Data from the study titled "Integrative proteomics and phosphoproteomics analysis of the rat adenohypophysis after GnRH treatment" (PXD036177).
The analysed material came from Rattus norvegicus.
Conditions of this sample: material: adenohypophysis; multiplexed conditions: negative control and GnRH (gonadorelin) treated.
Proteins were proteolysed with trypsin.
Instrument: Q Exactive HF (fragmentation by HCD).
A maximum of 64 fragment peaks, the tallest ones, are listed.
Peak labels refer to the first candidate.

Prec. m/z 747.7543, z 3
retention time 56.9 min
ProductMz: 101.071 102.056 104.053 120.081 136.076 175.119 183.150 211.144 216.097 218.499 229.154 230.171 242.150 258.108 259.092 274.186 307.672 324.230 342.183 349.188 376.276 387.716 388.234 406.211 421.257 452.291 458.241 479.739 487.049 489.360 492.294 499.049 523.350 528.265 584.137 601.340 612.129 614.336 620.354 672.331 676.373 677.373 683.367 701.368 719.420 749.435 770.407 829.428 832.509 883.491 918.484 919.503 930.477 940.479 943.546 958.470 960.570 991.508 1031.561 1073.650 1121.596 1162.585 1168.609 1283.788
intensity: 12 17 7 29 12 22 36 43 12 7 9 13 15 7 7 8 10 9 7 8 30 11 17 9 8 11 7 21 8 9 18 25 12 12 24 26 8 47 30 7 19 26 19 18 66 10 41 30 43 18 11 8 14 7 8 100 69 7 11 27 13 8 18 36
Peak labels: 101.071 [imm Q] | 102.056 [imm E] | 120.081 [imm F] | 175.119 [y1] | 183.150 [internal PL-CO] | 211.144 [internal PL] | 216.097 [internal SQ] | 230.171 [whole tag] | 242.150 [internal IQ] | 258.108 [internal QE] | 274.186 [y2] | 324.230 [internal PLI] | 421.257 [y3] | 452.291 [internal PLIQ] | 492.294 [y4] | 614.336 [b4] | 620.354 [y5] | 701.368 [b5] | 719.420 [y6] | 829.428 [b6] | 832.509 [y7] | 930.477 [a7] | 943.546 [y8-NH3] | 958.470 [b7] | 960.570 [y8] | 1073.650 [y9] | 1168.609 [b9] | 1283.788 [y11]
Matches: {"(+229.16)-ASPESQEPLIQLVQAFVR": "99%"}
Elemental formula: C98[13C]4H166N25[15N]O30
Calculated monoisotopic mass: 2240.2368 Da
Precursor error: +1.9 ppm
Matched intensity: 61%
Backbone bonds with an ion: 13 of 17
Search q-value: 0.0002
From protein: Nucleoporin NUP188 (Nup188, F1LRC6)
Position in protein: 1733-1750
Measured neutral mass: 2240.241 Da